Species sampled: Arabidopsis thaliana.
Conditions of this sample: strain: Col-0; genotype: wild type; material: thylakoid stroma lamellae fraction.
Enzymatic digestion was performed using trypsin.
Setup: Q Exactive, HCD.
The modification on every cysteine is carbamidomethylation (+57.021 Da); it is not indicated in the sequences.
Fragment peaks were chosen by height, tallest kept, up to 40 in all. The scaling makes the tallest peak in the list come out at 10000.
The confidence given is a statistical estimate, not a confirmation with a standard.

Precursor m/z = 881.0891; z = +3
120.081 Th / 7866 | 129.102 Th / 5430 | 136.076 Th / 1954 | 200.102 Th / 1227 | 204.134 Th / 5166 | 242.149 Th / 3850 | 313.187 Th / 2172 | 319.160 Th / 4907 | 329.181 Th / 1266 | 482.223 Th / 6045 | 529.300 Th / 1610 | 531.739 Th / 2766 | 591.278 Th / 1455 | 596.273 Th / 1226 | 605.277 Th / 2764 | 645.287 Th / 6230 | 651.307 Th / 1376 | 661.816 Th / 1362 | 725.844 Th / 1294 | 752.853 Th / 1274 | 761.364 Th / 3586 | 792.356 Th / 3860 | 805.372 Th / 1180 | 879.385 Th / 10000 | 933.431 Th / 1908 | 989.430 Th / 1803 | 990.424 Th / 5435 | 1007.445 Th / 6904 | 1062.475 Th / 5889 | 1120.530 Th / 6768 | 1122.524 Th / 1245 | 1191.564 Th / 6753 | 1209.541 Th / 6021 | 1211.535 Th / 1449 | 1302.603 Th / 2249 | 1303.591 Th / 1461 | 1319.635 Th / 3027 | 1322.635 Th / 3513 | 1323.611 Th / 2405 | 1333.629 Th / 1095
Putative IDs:
1) KTIGEM(+15.99)EQEFLQALQSFYYDGK (very high)
Calculated monoisotopic mass: 2640.2418 Da | Measured neutral mass: 2640.245 Da | Residues the ladder does not order: K1-E5, M6-E7, G21-K22
Peak identities: imm F = 120.081, y1-H2O = 129.102, imm Y = 136.076, int QA = 200.102, y2 = 204.134, int LQ = 242.149, int LQA = 313.187, y3 = 319.160, int LQS = 329.181, y4 = 482.223, b5 = 529.300, b9(2+) = 531.739, b10-H2O(2+) = 596.273, b10(2+) = 605.277, y5 = 645.287, y11-H2O(2+) = 651.307, b11(2+) = 661.816, b12(2+) = 725.844, b13-NH3(2+) = 752.853, b13(2+) = 761.364, y6 = 792.356, b7 = 805.372, y7 = 879.385, b8 = 933.431, y8-H2O = 989.430, y8-NH3 = 990.424, y8 = 1007.445, b9 = 1062.475, y9 = 1120.530, y10 = 1191.564, b10 = 1209.541, y11-NH3 = 1302.603, y11 = 1319.635, b11 = 1322.635